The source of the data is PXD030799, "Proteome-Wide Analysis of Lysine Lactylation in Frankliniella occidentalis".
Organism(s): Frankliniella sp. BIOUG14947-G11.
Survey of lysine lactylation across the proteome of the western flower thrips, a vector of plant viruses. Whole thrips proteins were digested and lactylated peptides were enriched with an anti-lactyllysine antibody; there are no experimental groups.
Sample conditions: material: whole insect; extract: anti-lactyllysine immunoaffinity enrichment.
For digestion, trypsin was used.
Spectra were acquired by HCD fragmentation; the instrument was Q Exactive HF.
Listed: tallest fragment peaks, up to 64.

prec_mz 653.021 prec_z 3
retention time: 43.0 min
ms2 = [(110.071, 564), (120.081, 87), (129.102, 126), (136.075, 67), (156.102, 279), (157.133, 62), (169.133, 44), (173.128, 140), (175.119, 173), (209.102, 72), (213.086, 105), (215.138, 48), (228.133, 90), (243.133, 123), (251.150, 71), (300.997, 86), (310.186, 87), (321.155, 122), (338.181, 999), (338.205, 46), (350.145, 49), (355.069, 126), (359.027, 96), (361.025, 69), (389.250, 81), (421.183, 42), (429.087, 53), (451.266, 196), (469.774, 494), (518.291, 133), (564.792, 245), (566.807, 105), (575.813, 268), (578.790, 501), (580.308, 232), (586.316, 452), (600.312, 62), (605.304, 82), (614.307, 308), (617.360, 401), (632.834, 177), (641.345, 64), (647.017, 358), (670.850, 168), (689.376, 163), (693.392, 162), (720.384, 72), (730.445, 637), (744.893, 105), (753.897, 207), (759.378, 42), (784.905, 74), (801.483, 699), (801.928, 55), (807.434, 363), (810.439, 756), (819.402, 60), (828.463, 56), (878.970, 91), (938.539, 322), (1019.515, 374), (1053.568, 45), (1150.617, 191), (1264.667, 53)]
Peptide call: K[Lactyl]HLEINPDHAIVETLR
Confidence: 90%
Mods: lactylation on K1 | Formula: C86H141N25O27 | Calculated mass: 1956.0429 Da | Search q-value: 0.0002 | Precursor neutral mass: 1956.041 Da
Fragment ions:
110.071: imm H
173.128: a1
175.119: y1
209.102: int HA
213.086: int PD
215.138: int TL
228.133: int IN
243.133: int LE
251.150: int HL
310.186: a2
321.155: b2-NH3
338.181: b2
350.145: int PDH
389.250: y3
421.183: int PDHA
451.266: b3
469.774: y8++
518.291: y4
566.807: y10-H2O++
575.813: y10++
578.790: b9++
580.308: b4
586.316: y15+++
605.304: b10-H2O++
614.307: b10++
617.360: y5
632.834: y11++
647.017: p-H2O+++
670.850: b11++
689.376: y12++
693.392: b5
720.384: b12++
730.445: y6
744.893: y13-H2O++
753.897: y13++
784.905: b13++
801.483: y7
801.928: y14-NH3++
807.434: b6
810.439: y14++
878.970: y15++
938.539: y8
1019.515: b8
1053.568: y9
1150.617: y10
1264.667: y11